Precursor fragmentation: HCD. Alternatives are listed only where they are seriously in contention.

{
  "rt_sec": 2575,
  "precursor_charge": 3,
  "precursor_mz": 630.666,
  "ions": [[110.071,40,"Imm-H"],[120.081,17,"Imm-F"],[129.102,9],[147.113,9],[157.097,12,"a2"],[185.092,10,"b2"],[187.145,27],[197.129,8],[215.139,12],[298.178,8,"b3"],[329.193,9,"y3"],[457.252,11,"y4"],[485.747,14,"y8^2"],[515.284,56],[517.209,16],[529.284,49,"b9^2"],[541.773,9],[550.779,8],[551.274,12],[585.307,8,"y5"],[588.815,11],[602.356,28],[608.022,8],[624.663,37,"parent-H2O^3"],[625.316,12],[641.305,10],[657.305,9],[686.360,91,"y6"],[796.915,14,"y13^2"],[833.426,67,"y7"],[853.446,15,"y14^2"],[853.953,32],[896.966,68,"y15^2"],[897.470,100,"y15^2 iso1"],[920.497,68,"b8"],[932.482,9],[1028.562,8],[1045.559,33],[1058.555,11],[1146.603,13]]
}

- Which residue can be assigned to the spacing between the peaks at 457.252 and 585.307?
  The separation is 128.055, consistent with glutamine (Q) at residue mass 128.059.

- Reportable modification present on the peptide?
  No, there is none to report.

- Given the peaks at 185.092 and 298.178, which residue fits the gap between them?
  The match is leucine or isoleucine (L/I): gap 113.086, residue mass 113.084.

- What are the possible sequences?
  PSIVRFGYHFTQQGPR
Confidence: 0.99
Other contenders: none in contention

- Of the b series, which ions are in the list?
  b2, b3, b8 and b9.